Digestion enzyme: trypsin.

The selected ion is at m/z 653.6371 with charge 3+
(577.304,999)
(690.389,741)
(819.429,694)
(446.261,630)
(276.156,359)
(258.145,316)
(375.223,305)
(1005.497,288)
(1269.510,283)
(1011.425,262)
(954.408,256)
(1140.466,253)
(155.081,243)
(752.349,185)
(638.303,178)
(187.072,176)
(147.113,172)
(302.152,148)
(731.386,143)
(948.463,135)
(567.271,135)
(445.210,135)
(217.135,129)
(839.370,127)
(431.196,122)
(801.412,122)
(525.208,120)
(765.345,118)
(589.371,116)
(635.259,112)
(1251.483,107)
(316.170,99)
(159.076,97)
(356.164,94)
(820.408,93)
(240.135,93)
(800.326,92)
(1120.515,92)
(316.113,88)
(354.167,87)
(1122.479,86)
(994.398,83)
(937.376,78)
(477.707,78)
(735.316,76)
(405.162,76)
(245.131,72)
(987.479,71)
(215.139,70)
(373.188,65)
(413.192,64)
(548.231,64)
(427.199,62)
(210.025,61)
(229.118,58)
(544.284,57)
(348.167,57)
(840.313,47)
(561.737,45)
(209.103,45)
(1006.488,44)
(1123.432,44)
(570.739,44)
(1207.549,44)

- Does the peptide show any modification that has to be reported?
  No.

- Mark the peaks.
  147.113 [y(1) +K] | 276.156 [y(2) +E] | 375.223 [y(3) +V] | 446.261 [y(4) +A] | 577.304 [y(5) +M] | 690.389 [y(6) +I] | 819.429 [y(7) +E] | 948.463 [y(8) +E] | 1005.497 [y(9) +G] | 1120.515 [y(10) +D] | 1207.549 [y(11) +S] | 765.345 [y(14)²⁺ +HAN] | 155.081 [b(2) +GP] | 302.152 [b(3) +F] | 567.271 [b(5) +QH] | 638.303 [b(6) +A] | 752.349 [b(7) +N] | 839.370 [b(8) +S] | 954.408 [b(9) +D] | 477.707 [b(9)²⁺] | 1011.425 [b(10) +G] | 1140.466 [b(11) +E] | 570.739 [b(11)²⁺] | 1269.510 [b(12) +E] | 635.259 [b(12)²⁺] | 258.145 [y(2)-H2O] | 801.412 [y(7)-H2O] | 987.479 [y(9)-H2O] | 735.316 [b(7)-NH3] | 937.376 [b(9)-NH3] | 994.398 [b(10)-NH3] | 1122.479 [b(11)-H2O] | 1123.432 [b(11)-NH3] | 561.737 [b(11)-H2O²⁺] | 1251.483 [b(12)-H2O] | 159.076 [int GE-CO] | 187.072 [int GE] | 209.103 [int HA] | 217.135 [int PF-CO] | 229.118 [int VE] | 245.131 [int PF] | 316.113 [int GEE] | 316.170 [int IMA] | 373.188 [int PFQ] | 413.192 [int FQH] | 431.196 [int MAVE] | 445.210 [int EIMA]

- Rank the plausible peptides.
  GPFQHANSDGEEIMAVEK
Reliability: almost certain, 99%

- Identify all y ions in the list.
  y1, y2, y3, y4, y5, y6, y7, y8, y9, y10, y11 and y14.

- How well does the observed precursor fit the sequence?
  That is an error of +2.8 ppm, since the calculated m/z is 653.6353.